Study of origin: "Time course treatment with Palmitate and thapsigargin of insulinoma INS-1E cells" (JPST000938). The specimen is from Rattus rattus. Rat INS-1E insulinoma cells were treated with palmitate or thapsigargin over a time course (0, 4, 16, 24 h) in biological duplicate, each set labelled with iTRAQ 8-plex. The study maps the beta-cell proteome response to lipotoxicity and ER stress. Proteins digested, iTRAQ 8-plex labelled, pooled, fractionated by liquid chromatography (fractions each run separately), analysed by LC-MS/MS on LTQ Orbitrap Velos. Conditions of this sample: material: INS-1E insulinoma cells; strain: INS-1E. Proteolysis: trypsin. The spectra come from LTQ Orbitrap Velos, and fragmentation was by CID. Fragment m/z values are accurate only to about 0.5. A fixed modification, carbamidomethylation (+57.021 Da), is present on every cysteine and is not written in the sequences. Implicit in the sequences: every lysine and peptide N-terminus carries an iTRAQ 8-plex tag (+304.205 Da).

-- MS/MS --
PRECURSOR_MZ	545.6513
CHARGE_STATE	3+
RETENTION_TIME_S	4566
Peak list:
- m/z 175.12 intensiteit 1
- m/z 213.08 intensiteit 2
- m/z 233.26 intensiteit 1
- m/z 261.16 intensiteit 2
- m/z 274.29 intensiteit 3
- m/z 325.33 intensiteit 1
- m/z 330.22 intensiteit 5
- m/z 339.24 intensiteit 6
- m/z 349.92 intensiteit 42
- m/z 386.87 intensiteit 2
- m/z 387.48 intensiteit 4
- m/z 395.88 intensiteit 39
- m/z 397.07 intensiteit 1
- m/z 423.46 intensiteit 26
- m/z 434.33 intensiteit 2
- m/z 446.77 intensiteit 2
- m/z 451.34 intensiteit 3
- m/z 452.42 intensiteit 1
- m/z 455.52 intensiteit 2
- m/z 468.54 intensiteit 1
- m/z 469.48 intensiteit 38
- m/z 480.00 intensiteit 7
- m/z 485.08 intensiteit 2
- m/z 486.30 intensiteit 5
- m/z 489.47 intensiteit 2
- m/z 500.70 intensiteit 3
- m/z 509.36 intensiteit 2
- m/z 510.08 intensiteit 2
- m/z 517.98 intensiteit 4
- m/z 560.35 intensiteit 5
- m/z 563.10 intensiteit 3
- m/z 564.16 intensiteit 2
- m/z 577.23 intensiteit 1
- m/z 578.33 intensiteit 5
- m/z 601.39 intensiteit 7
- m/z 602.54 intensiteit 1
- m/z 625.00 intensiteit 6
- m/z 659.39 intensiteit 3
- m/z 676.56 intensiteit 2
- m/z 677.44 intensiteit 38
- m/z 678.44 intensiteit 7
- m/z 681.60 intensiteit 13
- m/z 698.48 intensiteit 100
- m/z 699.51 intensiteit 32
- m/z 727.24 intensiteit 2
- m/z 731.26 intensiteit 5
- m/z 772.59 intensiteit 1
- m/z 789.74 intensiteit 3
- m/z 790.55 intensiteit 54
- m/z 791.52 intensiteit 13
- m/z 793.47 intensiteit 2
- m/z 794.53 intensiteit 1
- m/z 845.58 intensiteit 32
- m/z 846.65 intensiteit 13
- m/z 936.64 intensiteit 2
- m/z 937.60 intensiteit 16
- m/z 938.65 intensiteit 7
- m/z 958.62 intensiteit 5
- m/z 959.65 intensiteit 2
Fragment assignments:
m/z 274.29: y(2) +VR
m/z 486.30: y(4) +VL
m/z 698.48: y(6) +PD
m/z 349.92: y(6)++
m/z 845.58: y(7) +F
m/z 423.46: y(7)++
m/z 958.62: y(8) +L
m/z 480.00: y(8)++
m/z 578.33: b(3) +EGS
m/z 677.44: b(4) +V
m/z 790.55: b(5) +L
m/z 395.88: b(5)++
m/z 937.60: b(6) +F
m/z 469.48: b(6)++
m/z 517.98: b(7)++ +P
m/z 625.00: b(9)++ +DV
m/z 681.60: b(10)++ +L
m/z 560.35: b(3)-H2O
m/z 659.39: b(4)-H2O
m/z 678.44: b(4) iso1
m/z 699.51: y(6) iso1
m/z 791.52: b(5) iso1
m/z 846.65: y(7) iso1
m/z 938.65: b(6) iso1
m/z 959.65: y(8) iso1
Proposed peptide: EGSVLFPDVLVR [99%]
Calculated monoisotopic mass: 1633.9346 Da
Error: -1.6 ppm
Explained intensity: 87%
Bond coverage: 8 of 11
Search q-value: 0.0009
Stretches of unproven order: E1-S3, V11-R12